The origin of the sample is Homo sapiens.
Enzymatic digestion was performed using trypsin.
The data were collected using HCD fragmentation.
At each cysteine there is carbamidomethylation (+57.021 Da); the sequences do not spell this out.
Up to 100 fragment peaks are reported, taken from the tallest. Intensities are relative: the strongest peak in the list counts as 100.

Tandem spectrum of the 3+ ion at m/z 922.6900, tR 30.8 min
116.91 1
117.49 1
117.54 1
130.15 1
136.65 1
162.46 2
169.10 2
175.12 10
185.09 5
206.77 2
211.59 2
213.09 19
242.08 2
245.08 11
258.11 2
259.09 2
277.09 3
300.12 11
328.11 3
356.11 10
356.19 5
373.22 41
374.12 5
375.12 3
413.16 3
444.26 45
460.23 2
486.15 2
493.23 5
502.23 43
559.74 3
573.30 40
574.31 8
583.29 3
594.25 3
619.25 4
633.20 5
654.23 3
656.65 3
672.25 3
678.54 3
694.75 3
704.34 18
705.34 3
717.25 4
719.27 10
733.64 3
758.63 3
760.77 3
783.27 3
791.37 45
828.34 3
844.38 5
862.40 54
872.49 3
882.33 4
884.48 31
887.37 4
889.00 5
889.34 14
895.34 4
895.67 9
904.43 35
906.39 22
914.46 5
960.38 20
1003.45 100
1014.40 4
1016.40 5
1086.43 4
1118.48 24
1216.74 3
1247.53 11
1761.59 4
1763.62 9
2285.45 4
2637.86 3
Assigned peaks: 175.12 is y1 +R, 373.22 is y3 +PT, 444.26 is y4 +A, 573.30 is y5 +E, 704.34 is y6 +M, 791.37 is y7 +S, 906.39 is y8 +D, 1003.45 is y9 +P, 502.23 is y9^2, 1118.48 is y10 +D, 559.74 is y10^2, 1247.53 is y11 +E, 719.27 is b5, 887.37 is b7 +PA, 1016.40 is b8 +E, 1763.62 is b15, 882.33 is b15^2, 356.19 is y3-NH3, 493.23 is y9-H2O^2, 169.10 is int PA, 185.09 is int DP-CO, 213.09 is int DP, 245.08 is int ED, 259.09 is int EE, 300.12 is int PDS, 328.11 is int DPD, 356.11 is int DEE-H2O, 374.12 is int DEE
Call: [+43.0058]-TCEERPAEDGSDEEDPDSMEAPTR 0.90
Calculated mass: 2765.0665 Da; Mass error: -6.6 ppm; Protein's organism: Homo sapiens; Precursor neutral mass: 2765.048 Da